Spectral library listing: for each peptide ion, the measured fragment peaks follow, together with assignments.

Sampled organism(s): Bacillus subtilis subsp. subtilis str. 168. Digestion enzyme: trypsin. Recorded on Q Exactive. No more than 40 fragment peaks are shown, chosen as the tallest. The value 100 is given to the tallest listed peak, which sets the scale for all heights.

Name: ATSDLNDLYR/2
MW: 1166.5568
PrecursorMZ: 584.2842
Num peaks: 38
100.0761 38
101.0713 12
106.3054 9
110.0606 29
110.0714 27
113.3063 9
120.0815 9
127.0859 14
129.1024 27
136.0757 28 immonium Y
145.0973 61 a2
155.0815 14 b2-H2O
158.0916 9 y1-NH3
160.4483 8
161.0917 8
173.0916 27 b2
175.1187 44 y1
183.9849 8
192.0698 8
198.1242 100
211.8248 37
226.1190 29
227.1758 17
246.5856 9
260.2592 8
286.0998 8
299.6382 10
309.1556 18
338.1814 13 y2
451.2664 19 y3
677.9984 9
680.3333 34 y5
769.4286 35
793.4147 27 y6
840.4745 26
941.5160 23
995.4761 42 y8
996.5008 19
Chance of being right: 99%